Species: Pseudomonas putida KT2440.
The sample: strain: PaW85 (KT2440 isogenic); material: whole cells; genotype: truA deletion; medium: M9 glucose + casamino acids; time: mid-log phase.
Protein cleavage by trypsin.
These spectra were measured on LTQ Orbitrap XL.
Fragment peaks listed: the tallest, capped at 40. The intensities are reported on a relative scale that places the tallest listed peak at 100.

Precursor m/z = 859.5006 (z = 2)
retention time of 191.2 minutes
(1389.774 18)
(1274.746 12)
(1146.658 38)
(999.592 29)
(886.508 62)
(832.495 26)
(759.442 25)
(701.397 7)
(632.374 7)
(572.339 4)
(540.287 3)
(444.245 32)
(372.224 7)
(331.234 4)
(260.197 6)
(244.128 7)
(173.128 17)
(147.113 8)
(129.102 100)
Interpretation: SIKDKFLPMVVEALK
Match confidence: 0.99
Other possibilities: none close
Monoisotopic mass: 1716.9848 Da | Observed mass: 1716.987 Da
Fragment matches: 129.102 (y1-H2O+); 886.508 (y8+); 1146.658 (y10+); 444.245 (b4+); 999.592 (y9+); 832.495 (b7+); 759.442 (y13++); 1389.774 (y12+); 173.128 (a2+); 1274.746 (y11+); 147.113 (y1+); 372.224 (int(KDK)); 244.128 (int(KD)); 701.397 (b6-H2O+); 260.197 (y2+); 331.234 (y3+); 572.339 (b5+)